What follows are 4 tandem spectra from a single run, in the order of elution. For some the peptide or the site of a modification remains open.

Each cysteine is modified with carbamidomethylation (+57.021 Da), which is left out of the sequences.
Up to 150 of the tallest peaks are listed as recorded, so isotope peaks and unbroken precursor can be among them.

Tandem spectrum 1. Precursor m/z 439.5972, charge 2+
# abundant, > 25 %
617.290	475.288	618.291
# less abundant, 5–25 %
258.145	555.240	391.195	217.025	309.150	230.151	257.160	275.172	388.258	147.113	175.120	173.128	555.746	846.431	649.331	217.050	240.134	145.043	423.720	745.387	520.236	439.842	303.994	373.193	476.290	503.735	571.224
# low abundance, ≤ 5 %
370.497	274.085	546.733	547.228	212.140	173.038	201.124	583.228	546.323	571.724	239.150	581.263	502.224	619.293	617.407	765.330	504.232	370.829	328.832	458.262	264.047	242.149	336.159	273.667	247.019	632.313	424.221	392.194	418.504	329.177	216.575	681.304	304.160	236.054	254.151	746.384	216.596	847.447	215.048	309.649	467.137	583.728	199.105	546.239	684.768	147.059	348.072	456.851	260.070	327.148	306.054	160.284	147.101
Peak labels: nothing assigned
Interpretation: unidentified
Observed mass: 877.180 Da

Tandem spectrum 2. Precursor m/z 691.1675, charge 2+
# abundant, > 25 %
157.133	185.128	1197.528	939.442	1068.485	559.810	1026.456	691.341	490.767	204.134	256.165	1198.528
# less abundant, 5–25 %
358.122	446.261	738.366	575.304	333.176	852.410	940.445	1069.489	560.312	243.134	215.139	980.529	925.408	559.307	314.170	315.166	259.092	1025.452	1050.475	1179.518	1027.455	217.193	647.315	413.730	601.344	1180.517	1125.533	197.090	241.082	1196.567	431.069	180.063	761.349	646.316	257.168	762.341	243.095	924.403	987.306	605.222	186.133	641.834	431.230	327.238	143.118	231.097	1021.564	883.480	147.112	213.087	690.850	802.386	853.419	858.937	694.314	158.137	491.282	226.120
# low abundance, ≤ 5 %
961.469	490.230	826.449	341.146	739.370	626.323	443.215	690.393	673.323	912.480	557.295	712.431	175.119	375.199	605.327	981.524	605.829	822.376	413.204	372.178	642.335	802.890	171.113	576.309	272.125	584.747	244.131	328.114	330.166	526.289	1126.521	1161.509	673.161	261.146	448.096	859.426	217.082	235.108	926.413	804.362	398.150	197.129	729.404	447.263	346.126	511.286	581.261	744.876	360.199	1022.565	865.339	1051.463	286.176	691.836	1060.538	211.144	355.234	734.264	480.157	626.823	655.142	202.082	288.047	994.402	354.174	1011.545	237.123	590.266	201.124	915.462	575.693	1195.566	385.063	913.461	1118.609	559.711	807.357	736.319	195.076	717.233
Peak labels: nothing assigned
Interpretation: unidentified
Observed mass: 1380.320 Da
Several fragments fit a peptide of similar m/z: ALEESNYELEGK/2 at m/z 691.33, with 147.112 y1, 185.128 b2, 204.134 y2, 314.170 b3, 333.176 y3, 443.215 b4, 446.261 y4, 575.304 y5, 738.366 y6, 807.357 b7, 852.410 y7, 939.442 y8, 1068.485 y9, 1197.528 y10

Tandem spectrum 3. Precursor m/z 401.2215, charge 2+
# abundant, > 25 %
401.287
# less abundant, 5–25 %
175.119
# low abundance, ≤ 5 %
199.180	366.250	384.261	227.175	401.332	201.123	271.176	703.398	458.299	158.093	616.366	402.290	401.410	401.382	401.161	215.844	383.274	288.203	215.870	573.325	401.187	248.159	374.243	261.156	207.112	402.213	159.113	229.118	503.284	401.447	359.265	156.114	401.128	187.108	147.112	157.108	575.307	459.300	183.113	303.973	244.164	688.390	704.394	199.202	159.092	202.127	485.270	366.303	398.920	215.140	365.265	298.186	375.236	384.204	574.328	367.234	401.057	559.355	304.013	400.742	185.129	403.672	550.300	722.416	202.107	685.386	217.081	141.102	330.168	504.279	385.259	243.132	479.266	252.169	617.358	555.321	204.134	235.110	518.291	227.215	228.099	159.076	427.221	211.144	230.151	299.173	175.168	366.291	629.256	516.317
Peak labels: nothing assigned
Interpretation: no reliable match
Observed mass: 800.428 Da

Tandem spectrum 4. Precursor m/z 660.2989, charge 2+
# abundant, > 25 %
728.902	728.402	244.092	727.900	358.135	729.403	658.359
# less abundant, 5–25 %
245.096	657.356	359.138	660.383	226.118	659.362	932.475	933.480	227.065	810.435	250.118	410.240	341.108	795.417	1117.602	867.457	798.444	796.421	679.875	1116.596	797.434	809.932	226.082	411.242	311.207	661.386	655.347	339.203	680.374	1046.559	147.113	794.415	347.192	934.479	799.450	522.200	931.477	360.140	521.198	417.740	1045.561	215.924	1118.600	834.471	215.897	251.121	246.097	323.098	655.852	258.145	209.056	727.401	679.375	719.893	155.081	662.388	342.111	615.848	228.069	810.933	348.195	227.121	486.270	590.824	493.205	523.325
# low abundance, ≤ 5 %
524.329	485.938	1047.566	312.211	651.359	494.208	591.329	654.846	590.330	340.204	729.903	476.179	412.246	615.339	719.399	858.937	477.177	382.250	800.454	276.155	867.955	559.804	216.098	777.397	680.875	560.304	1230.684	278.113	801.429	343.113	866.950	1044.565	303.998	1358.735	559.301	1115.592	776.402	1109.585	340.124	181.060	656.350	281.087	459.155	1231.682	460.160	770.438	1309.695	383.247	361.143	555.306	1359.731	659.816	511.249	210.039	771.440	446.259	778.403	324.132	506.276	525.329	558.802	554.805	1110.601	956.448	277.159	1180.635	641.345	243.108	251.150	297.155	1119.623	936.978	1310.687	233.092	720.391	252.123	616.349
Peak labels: nothing assigned
Interpretation: no confident match
Observed mass: 1318.583 Da

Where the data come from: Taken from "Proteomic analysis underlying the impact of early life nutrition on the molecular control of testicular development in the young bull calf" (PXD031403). Taxonomy: Bos taurus. Holstein bull calves were fed a high or moderate plane of nutrition for the first 12 weeks of life. Testes parenchyma proteomes were compared to see how early life nutrition affects testicular development. Conditions of this sample: material: testes parenchyma. Digestion protease: trypsin. The instrument in this experiment was Q Exactive; ions were fragmented by HCD.